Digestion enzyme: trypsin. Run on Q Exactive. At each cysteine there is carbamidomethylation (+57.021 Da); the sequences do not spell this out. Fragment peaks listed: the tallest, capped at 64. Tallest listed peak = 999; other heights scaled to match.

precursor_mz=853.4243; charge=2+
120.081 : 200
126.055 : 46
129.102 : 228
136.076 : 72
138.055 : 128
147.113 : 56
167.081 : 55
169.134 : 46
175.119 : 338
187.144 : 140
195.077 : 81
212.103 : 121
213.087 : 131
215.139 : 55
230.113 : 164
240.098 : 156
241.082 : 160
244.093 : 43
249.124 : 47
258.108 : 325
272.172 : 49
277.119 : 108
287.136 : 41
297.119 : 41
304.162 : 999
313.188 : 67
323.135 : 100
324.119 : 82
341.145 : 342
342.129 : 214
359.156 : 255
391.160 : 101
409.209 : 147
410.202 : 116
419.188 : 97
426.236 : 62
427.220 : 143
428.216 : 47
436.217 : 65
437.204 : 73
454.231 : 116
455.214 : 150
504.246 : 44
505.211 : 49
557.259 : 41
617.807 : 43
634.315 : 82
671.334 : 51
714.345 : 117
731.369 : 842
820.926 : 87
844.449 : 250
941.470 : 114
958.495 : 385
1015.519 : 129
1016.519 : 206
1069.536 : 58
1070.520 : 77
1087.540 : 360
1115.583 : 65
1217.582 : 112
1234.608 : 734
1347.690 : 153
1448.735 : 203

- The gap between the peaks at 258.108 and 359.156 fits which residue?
  Subtraction gives 101.048, which matches the residue mass of threonine (T) (101.048).

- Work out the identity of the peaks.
  175.119 = y1+ +R | 304.162 = y2+ +E | 419.188 = y3+ +D | 634.315 = y5+ +SK | 731.369 = y6+ +P | 844.449 = y7+ +L | 958.495 = y8+ +N | 1087.540 = y9+ +E | 1234.608 = y10+ +F | 617.807 = y10++ | 1347.690 = y11+ +I | 1448.735 = y12+ +T | 258.108 = b2+ +QE | 359.156 = b3+ +T | 287.136 = y2-NH3+ | 714.345 = y6-NH3+ | 941.470 = y8-NH3+ | 1069.536 = y9-H2O+ | 1070.520 = y9-NH3+ | 1217.582 = y10-NH3+ | 240.098 = b2-H2O+ | 241.082 = b2-NH3+ | 341.145 = b3-H2O+ | 342.129 = b3-NH3+ | 454.231 = b4-H2O+ | 455.214 = b4-NH3+ | 230.113 = a2+ | 187.144 = int(TI-CO) | 215.139 = int(TI) | 244.093 = int(EN) | 249.124 = int(FE-CO) | 277.119 = int(FE) | 313.188 = int(PSK) | 391.160 = int(FEN) | 428.216 = int(PSKD) | 504.246 = int(IFEN) | 557.259 = int(PSKDE) | 120.081 = imm. F

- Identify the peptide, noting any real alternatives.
  QETIFENLPSKDER
Assignment confidence: high

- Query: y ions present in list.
  y1, y2, y3, y5, y6, y7, y8, y9, y10, y11 and y12.